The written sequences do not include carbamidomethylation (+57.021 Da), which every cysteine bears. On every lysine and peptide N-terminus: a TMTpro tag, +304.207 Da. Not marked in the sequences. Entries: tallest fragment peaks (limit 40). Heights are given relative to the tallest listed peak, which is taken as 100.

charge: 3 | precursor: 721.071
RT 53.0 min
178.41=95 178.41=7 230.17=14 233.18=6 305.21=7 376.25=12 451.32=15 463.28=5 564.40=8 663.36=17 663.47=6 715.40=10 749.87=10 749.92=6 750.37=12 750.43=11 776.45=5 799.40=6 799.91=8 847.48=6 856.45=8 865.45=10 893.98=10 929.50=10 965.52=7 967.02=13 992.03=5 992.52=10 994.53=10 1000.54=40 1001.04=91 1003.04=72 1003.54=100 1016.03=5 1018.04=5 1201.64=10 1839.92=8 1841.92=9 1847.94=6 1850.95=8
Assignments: 663.36: b4, 451.32: y1, 376.25: b1, 750.43: y11^2+ isotope, 715.40: precursor-NH3^3+, 1201.64: y8, 564.40: y2, 305.21: whole tag, 749.92: y11^2+, 663.47: y3, 847.48: b6, 776.45: b5, 463.28: b2
ID: ASAELALGENSEVLK, carrying a sodium ion in place of a proton (+21.982 Da) at an undetermined site
Probability correct: 0.40

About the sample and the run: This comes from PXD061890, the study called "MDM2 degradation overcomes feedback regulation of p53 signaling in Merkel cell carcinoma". The sample analysed here came from Homo sapiens. The sample was digested using trypsin. Recorded with HCD fragmentation (instrument: Orbitrap Fusion Lumos).